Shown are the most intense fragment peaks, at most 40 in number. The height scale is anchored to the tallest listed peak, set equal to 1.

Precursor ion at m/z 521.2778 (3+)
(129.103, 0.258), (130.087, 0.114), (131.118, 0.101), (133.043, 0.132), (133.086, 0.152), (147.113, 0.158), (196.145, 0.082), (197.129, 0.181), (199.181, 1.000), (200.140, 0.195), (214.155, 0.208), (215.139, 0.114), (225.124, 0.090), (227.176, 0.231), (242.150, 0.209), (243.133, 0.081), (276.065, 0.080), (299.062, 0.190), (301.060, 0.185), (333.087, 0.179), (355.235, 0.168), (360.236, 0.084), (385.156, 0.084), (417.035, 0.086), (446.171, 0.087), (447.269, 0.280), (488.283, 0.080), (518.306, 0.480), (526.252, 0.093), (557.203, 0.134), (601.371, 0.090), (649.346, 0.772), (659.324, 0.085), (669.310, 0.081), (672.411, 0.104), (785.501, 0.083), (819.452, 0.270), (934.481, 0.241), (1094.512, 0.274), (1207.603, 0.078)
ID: IIQLC(+57.02)DGIMASGRK 0.99
Modified residues: carbamidomethylation on C5; Molecular formula: C65H116N20O20S2; Mass error: -0.0 ppm; Intensity explained: 71%; Backbone bonds with an ion: 10 of 13; Protein match: Huntingtin (HTT, P42858); Location: 1520-1533; Residues the ladder does not order: G7-I8, G12-R13
Fragment ions: 147.113 [y1]; 360.236 [y3]; 447.269 [y4]; 518.306 [y5]; 649.346 [y6]; 819.452 [y8]; 934.481 [y9]; 1094.512 [y10]; 1207.603 [y11]; 227.176 [b2]; 355.235 [b3]; 129.103 [y1-18]; 130.087 [y1-17]; 659.324 [y12-18^2+]; 199.181 [a2]; 214.155 [internal IQ-28]; 242.150 [internal IQ]; 276.065 [internal C(+57.02)D]; 333.087 [internal C(+57.02)DG]; 446.171 [internal LC(+57.02)DG]; 133.043 [imm(C(cam))]

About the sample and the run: Material from Homo sapiens was analysed. Conditions of this sample: strain: HEK293T; material: cells; method: Q Exactive, data-dependent MS/MS. Protein digestion was performed with trypsin. Fragmentation was carried out by HCD.